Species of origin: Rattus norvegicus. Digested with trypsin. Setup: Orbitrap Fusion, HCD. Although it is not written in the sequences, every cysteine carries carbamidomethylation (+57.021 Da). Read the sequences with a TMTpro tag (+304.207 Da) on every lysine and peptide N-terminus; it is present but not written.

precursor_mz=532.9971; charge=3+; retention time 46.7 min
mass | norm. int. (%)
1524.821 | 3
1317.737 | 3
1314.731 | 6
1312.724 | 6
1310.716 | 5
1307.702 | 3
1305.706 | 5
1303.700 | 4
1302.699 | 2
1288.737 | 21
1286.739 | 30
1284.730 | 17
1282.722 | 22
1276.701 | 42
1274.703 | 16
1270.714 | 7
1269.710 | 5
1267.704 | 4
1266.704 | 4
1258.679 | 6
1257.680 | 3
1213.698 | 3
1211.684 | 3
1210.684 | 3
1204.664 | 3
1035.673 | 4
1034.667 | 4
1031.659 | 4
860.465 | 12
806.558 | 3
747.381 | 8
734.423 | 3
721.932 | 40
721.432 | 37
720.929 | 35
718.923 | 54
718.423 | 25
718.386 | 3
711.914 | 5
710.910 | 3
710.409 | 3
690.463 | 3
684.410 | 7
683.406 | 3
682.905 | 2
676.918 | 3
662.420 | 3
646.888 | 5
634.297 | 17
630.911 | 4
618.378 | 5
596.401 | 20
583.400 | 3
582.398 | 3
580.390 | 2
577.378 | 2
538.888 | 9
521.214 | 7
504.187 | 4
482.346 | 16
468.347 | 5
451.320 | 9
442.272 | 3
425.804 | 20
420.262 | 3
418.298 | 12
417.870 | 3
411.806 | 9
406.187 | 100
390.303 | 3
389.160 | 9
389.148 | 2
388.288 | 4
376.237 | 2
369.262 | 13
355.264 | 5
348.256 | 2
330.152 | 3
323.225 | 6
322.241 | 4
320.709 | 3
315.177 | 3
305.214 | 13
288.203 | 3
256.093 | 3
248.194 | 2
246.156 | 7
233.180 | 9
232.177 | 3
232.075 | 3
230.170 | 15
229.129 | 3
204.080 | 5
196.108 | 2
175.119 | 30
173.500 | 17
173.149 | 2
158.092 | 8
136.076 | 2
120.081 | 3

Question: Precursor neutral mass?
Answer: The neutral mass is 1595.969 Da, from (m/z − 1.00728) × 3.

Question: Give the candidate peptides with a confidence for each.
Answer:
1. KLILDCAR - 99%

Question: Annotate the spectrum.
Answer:
| m/z | ion |
|---|---|
| 158.09 | y1-NH3 |
| 175.12 | y1 |
| 229.13 | y2-NH3 |
| 246.16 | y2 |
| 305.21 | whole tag |
| 369.26 | b1++ |
| 389.15 | internal-LDC |
| 389.16 | y3-NH3 |
| 406.19 | y3 |
| 425.80 | b2++ |
| 482.35 | b3++ |
| 504.19 | y4-NH3 |
| 521.21 | y4 |
| 538.89 | b4++ |
| 596.40 | b5++ |
| 634.30 | y5 |
| 747.38 | y6 |
| 860.47 | y7 |